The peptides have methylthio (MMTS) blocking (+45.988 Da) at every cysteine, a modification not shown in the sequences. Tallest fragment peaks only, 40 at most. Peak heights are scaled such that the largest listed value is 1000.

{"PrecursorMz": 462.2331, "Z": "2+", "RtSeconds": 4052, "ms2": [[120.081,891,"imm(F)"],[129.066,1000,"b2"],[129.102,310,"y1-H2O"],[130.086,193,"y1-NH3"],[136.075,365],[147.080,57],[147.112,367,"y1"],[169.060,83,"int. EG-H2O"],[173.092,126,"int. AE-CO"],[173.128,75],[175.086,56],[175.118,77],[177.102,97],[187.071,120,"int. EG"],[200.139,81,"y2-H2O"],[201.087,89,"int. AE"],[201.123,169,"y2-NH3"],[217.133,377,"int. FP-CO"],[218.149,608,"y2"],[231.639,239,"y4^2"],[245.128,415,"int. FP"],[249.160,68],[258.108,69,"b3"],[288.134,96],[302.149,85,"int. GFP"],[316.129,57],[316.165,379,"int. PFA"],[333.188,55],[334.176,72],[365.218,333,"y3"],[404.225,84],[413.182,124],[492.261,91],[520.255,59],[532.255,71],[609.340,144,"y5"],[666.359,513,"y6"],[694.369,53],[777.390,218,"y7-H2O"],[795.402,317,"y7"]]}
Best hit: GAEGFPFAK (99%)
Molecular formula: C44H62N10O12
Error: -3.5 ppm
Share of listed intensity explained: 82%
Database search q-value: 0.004
Specificity: one end was not made by the enzyme
Order not shown by the fragments: G1-A2

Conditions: Sample organism: Marchantia polymorpha. Digestion was done with trypsin. The instrument was Orbitrap Exploris 480, and the fragmentation method was HCD.